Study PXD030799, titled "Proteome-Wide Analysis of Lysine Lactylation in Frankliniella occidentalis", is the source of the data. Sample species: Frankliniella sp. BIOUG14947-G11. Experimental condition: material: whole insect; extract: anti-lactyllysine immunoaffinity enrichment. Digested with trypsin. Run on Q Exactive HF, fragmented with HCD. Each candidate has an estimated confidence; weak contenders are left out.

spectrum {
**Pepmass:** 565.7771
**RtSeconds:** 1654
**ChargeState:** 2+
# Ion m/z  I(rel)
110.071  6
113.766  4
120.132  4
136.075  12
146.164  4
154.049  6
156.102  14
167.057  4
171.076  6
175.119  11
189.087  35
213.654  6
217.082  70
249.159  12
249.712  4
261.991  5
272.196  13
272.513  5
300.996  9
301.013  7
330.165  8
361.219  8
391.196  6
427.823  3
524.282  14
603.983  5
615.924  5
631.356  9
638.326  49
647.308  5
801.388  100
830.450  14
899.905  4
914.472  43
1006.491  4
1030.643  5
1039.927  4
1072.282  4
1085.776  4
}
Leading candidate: SEIYNYK[Carboxymethyl]R (0.75)
Neutral mass: 1129.540 Da
Peaks accounted for:
136.075  imm. Y
175.119  y1
189.087  a2
217.082  b2
330.165  b3
361.219  y2
391.196  internal IYN
524.282  y3
638.326  y4
801.388  y5
914.472  y6